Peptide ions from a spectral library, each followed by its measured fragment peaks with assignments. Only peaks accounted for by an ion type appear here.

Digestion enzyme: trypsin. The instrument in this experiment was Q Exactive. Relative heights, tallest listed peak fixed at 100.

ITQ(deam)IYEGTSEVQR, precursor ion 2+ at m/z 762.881
mz[175.119] = 16.2 <y1>
mz[187.144] = 11.7 <a2>
mz[197.128] = 32.7 <b2-H2O>
mz[215.139] = 25.9 <b2>
mz[231.097] = 11.7 <internal TQ(deam)>
mz[243.133] = 4.5 <internal Q(deam)I>
mz[277.155] = 2.1 <internal IY>
mz[303.178] = 2.1 <y2>
mz[326.170] = 45.9 <b3-H2O>
mz[344.181] = 45.4 <b3>
mz[402.246] = 2.3 <y3>
mz[429.270] = 9.0 <a4>
mz[457.265] = 5.7 <b4>
mz[618.322] = 12.6 <y5>
mz[719.367] = 18.3 <y6>
mz[776.390] = 55.7 <y7>
mz[887.417] = 7.8 <y8-H2O>
mz[905.432] = 51.9 <y8>
mz[1068.494] = 100.0 <y9>
mz[1181.582] = 28.2 <y10>
mz[1310.626] = 14.5 <y11>
P(correct): 99%